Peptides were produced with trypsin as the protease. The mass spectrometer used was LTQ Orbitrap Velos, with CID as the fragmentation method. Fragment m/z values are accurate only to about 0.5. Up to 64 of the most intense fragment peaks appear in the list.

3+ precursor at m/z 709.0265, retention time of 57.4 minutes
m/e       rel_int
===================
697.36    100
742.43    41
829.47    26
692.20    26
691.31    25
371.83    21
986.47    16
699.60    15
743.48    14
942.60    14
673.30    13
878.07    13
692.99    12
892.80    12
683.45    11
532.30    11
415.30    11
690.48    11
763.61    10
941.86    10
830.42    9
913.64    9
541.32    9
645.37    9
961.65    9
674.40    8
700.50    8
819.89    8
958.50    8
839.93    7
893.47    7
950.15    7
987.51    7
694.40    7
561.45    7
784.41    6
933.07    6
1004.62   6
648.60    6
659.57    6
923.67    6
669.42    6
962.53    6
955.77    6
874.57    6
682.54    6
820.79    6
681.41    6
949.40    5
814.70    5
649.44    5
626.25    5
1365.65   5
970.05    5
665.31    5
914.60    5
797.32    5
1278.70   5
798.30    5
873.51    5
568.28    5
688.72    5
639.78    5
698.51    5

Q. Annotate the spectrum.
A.
371.83: y7++
415.30: y8++
532.30: y5
561.45: y10++
645.37: y6
683.45: b11-H2O++
690.48: y12-H2O++
692.20: b11++
699.60: y12++
742.43: y7
743.48: y7 M+1
763.61: y13++
819.89: y14++
829.47: y8
830.42: y8 M+1
873.51: b7-H2O
941.86: y16++
958.50: y9
961.65: b16++
986.47: b8-H2O
1004.62: b8
1278.70: b10-H2O
1365.65: b11-H2O

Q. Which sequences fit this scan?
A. EIDEIKYIYESPIEAQGK
ID confidence: 99%

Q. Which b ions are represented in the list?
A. b8, b11 and b16.